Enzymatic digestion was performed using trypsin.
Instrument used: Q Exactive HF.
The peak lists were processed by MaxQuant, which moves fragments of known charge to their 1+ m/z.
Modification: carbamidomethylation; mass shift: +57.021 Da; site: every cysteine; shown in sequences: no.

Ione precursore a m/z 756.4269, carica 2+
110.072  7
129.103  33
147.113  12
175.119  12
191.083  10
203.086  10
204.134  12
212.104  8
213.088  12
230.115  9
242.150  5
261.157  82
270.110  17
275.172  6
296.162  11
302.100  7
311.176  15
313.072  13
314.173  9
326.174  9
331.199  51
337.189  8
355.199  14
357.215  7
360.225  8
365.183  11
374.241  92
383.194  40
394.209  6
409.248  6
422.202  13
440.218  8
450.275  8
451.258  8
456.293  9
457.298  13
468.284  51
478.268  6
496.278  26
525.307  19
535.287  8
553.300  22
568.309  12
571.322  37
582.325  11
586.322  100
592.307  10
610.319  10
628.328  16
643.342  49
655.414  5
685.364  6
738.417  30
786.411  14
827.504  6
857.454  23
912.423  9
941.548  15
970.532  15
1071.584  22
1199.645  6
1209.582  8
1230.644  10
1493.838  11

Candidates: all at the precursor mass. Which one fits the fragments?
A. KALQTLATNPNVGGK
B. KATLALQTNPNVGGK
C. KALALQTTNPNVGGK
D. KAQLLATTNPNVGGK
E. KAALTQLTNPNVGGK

Final answer: A, KALQTLATNPNVGGK. How many b and y ions match? 14 for A, 9 for B, 10 for C, 10 for D and 9 for E.

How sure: firm
Explained peaks: 129.103: y1-H2O | 147.113: y1 | 204.134: y2 | 261.157: y3 | 360.225: y4 | 525.307: b5-NH3 | 568.309: b11-NH3^2 | 571.322: y6 | 655.414: b6 | 685.364: y7 | 786.411: y8 | 827.504: b8 | 857.454: y9 | 941.548: b9 | 970.532: y10 | 1071.584: y11 | 1199.645: y12